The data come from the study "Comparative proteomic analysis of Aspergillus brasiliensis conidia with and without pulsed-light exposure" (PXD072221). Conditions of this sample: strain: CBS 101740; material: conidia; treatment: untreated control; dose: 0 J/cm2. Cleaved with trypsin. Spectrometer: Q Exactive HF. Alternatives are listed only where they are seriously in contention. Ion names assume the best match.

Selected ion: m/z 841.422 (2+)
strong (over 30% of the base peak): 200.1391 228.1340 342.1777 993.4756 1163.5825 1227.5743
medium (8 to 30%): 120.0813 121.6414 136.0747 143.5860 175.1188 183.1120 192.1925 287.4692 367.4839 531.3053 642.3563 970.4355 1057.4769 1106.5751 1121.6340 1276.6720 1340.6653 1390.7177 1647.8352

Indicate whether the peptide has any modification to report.
Yes, it has oxidation on M9.

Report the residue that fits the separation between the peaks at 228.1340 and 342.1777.
The residue mass of asparagine (N) is 114.0429, which matches the gap of 114.0437.

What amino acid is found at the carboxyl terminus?
It is arginine (R).

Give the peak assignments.
175.1188 is y1 +R | 531.3053 is y4 +GWL | 970.4355 is y7 +YM[Oxidation]E | 1057.4769 is y8 +S | 1227.5743 is y10 +GL | 1340.6653 is y11 +I | 228.1340 is b2 +NL | 342.1777 is b3 +N | 993.4756 is y8-CH4SO | 1163.5825 is y10-CH4SO | 1276.6720 is y11-CH4SO | 1390.7177 is y12-CH4SO | 200.1391 is a2 | 136.0747 is immonium Y

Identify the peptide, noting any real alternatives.
* NLNIGLSYM[Oxidation]EGWLR (very strong, 99%)

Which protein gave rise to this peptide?
Malate synthase (ASPBRDRAFT_46355, A0A1L9UBU2), residues 423 to 436.

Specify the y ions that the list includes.
y1, y4, y7, y8, y10 and y11.

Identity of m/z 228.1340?
The ion at m/z 228.1340 is b2, corresponding to the first 2 residues (NL), charge 1+.